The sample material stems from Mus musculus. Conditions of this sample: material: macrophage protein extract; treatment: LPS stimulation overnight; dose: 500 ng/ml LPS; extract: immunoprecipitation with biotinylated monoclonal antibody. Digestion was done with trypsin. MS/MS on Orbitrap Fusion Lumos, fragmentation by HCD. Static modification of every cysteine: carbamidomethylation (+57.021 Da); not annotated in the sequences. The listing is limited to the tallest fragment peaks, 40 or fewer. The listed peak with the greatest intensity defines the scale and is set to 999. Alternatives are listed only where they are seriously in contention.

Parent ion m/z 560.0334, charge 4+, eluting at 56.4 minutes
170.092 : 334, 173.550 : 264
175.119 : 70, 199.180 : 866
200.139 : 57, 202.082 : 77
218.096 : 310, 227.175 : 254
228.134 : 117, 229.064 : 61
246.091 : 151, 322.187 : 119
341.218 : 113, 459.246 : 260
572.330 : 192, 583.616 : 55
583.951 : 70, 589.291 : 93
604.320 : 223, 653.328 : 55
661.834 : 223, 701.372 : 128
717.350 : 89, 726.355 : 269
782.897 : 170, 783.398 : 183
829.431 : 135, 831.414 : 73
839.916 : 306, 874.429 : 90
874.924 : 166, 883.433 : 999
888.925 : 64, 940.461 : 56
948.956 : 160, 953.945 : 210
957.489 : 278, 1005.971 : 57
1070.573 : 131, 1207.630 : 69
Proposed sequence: LLNMSNLEDHIQQEIHFR 99%
Molecular formula: C97H153N29O30S
Precursor error: -0.6 ppm
Explained intensity: 84%
Backbone bonds with an ion: 16 of 17
Taxon: Mus musculus
Neutral mass: 2236.104 Da
Residues the ladder does not order: none
Matched peaks: 175.119 [y1] | 199.180 [a2] | 200.139 [int(LN-CO)] | 202.082 [int(SN)] | 218.096 [int(NM-CO)] | 227.175 [b2] | 228.134 [int(LN)] | 246.091 [int(NM)] | 322.187 [y2] | 341.218 [b3] | 459.246 [y3] | 572.330 [y4] | 589.291 [y14^3] | 604.320 [y9^2] | 661.834 [y10^2] | 701.372 [y5] | 717.350 [y11-H2O^2] | 726.355 [y11^2] | 782.897 [y12^2] | 783.398 [y12^2 isotope] | 829.431 [y6] | 839.916 [y13^2] | 874.429 [y14-H2O^2] | 874.924 [y14-NH3^2] | 883.433 [y14^2] | 940.461 [y7-NH3] | 948.956 [y15^2] | 957.489 [y7] | 1005.971 [y16^2] | 1070.573 [y8] | 1207.630 [y9]